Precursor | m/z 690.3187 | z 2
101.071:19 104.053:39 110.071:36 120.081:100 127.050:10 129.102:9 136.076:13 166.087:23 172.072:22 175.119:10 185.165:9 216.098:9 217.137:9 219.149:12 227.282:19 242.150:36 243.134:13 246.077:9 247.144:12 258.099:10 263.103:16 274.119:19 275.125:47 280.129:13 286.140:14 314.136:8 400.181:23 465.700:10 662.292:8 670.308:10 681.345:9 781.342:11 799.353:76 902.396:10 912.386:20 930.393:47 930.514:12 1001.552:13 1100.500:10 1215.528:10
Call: HHTFFEMLGNF
Estimated probability: 90%
Not ruled out: none found
Chemical formula: C65H86N16O16S; Precursor mass error: +7.2 ppm; Intensity explained: 64%; Bond coverage: 6 of 10; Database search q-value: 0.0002; Measured neutral mass: 1378.623 Da
Assigned peaks: 166.09: y1, 280.13: y2, 275.13: b2, 670.31: b5, 799.35: b6, 400.18: b6^2, 930.39: b7, 465.70: b7^2, 1100.50: b9, 263.10: y2-NH3, 781.34: b6-H2O, 912.39: b7-H2O, 902.40: a7, 172.07: internal GN, 104.05: imm. M, 110.07: imm. H, 120.08: imm. F

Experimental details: Digestion enzyme: trypsin. Fragmented using HCD.